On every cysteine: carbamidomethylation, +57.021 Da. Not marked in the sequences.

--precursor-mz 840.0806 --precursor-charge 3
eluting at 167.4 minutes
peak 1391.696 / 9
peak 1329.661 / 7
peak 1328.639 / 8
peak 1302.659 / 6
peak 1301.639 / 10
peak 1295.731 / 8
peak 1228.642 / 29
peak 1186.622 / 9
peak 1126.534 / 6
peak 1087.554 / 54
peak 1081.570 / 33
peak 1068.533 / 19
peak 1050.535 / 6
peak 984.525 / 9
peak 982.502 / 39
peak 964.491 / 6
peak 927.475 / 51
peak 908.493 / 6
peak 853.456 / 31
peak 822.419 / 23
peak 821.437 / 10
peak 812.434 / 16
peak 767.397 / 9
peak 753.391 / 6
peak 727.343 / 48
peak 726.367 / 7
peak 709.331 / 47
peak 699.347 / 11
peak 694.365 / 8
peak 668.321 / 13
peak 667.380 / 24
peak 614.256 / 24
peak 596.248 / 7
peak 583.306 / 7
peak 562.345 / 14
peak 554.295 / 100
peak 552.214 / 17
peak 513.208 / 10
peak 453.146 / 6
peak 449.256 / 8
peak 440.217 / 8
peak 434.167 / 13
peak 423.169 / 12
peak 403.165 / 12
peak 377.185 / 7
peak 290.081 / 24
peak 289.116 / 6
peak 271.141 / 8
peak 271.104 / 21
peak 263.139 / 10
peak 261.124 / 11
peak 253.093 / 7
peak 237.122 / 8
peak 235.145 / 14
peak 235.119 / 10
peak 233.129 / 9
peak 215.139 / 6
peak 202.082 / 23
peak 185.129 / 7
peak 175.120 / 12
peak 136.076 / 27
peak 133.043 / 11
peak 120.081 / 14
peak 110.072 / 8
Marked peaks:
mz,ion
110.072,immonium H
133.043,immonium C(cam)
136.076,immonium Y
175.120,y1
235.145,a2
263.139,b2
403.165,int CEI
423.169,b3
440.217,int PDIN
453.146,int YCE
552.214,b4
668.321,int PDINLD
699.347,y12-NH3(2+)
812.434,y14-H2O(2+)
821.437,y14(2+)
927.475,y16(2+)
1087.554,y9
1186.622,y10
1301.639,y11
Possible peptides:
1. VYCEIPDINLDVPHSYSVLER 0.99
Modifications: only the fixed ones
Molecular formula: C112H172N28O36S
Precursor error: -0.4 ppm
Share of listed intensity explained: 30%
Cleavages seen: 9 of 20
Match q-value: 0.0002
Organism: Gallus gallus
Precursor neutral mass: 2517.220 Da
Order taken from the database: V1-Y2, P6-D7, I8-L10, P13-E20

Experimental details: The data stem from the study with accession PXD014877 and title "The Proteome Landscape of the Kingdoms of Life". Sample conditions: organism: Gallus gallus; fraction: high-pH fraction 7. enzyme=trypsin. Spectra were acquired by HCD fragmentation; the instrument was Q Exactive.